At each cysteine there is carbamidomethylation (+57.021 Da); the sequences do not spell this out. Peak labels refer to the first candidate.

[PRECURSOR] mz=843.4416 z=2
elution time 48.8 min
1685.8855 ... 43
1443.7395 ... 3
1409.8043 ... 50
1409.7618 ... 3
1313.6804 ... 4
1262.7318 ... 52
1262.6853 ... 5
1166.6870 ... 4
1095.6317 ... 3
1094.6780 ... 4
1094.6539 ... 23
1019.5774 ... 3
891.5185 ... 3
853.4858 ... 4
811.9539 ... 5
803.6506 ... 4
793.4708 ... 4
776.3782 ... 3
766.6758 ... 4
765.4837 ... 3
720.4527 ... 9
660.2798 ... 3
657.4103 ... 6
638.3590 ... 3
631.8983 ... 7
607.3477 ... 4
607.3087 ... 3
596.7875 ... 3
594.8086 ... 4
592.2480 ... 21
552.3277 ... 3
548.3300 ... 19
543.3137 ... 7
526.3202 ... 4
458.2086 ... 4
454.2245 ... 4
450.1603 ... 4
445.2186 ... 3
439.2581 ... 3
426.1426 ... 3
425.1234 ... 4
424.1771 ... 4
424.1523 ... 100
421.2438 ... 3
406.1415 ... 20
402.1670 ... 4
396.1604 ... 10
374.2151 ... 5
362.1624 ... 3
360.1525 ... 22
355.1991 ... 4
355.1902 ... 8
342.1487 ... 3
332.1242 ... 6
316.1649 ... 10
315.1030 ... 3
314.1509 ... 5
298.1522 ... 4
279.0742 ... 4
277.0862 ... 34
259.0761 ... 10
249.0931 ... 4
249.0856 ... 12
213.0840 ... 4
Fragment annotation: 543.3137 -> y5; 1094.6539 -> y10; 1262.7318 -> y12 +PA; 1409.8043 -> y13 +F; 277.0862 -> b2 +M(ox)E; 424.1523 -> b3 +F; 592.2480 -> b5 +PA; 1313.6804 -> b12; 355.1991 -> y3-18; 259.0761 -> b2-18; 360.1525 -> b3-64; 406.1415 -> b3-18; 249.0931 -> a2; 396.1604 -> a3; 1685.8855 -> precursor; 316.1649 -> int(FPA); 439.2581 -> int(PVIE); 607.3477 -> int(PAPVIE)
Peptide candidates:
* M(ox)EFPAPVIEIAVEPK: highly likely, 90%
Modifications: oxidation on M1; Mass error: -3.5 ppm; Protein match: Elongation factor G (fusA, B8H414); Protein's organism: Caulobacter vibrioides

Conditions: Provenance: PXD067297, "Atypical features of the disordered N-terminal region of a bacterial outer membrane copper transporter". Sample source (organism): Caulobacter vibrioides NA1000. Sample details: strain: NA1000; medium: PYE. Proteolytic enzyme: trypsin. The instrument was timsTOF Pro.